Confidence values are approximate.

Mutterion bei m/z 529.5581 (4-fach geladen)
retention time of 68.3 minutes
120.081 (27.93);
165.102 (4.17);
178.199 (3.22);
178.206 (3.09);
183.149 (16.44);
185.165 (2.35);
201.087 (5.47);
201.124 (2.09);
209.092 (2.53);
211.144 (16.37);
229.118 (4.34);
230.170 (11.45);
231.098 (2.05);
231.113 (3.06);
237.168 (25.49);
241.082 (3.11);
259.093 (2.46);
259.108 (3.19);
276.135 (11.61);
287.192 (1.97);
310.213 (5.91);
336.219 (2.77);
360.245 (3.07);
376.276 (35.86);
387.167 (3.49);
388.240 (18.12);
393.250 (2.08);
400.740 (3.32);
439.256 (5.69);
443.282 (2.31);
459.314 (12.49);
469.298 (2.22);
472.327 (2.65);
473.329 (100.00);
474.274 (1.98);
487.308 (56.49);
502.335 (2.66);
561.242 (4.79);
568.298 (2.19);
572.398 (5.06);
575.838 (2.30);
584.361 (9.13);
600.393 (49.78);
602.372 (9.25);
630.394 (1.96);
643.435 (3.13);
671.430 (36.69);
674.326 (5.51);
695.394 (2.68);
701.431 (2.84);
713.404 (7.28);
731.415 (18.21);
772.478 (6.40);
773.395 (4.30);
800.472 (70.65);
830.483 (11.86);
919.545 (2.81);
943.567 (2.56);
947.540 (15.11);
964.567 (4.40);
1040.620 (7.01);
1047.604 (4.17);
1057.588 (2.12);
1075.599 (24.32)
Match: (+229.16)-GTVLAEFQPLVEEPK(+229.16) (prob. 0.99)
Calculated monoisotopic mass: 2114.2029 Da
Error: +0.2 ppm
Intensity explained: 91%
From protein: Albumin (Alb, P07724)
Organism: Mus musculus
Neutral mass: 2114.203 Da
Residues whose order the peaks leave open: none
Assigned peaks:
120.081  immonium F
183.149  int PL-CO
201.087  int AE
201.124  int TV
211.144  int PL
229.118  int VE
230.170  tag ion
231.098  int EE-CO
237.168  y2++
241.082  int EE-H2O
259.093  int EE
276.135  int FQ
287.192  b1
310.213  int PLV
360.245  a2
376.276  y1
388.240  b2
439.256  int PLVE
459.314  a3
469.298  b3-H2O
473.329  y2
487.308  b3
568.298  int PLVEE
572.398  a4
575.838  y8-H2O++
584.361  y3-H2O
600.393  b4
602.372  y3
643.435  a5
671.430  b5
713.404  y4-H2O
731.415  y4
772.478  a6
800.472  b6
830.483  y5
919.545  a7
943.567  y6
947.540  b7
1040.620  y7
1047.604  a8
1057.588  b8-H2O
1075.599  b8

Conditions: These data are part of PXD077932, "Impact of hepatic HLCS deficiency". This sample is of Mus musculus origin. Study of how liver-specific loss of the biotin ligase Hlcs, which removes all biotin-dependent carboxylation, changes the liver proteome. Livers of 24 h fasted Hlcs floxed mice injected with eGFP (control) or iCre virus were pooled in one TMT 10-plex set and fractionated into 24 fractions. Sample conditions: run type: fraction series; material: liver; genotype: Hlcs floxed; time: 24 h fasted; tmt mix: eGFP-injected control and iCre-injected Hlcs liver knockout; fraction: 4. Protease: trypsin. The fragmentation method was HCD, and the measurements were made on Orbitrap Fusion Lumos.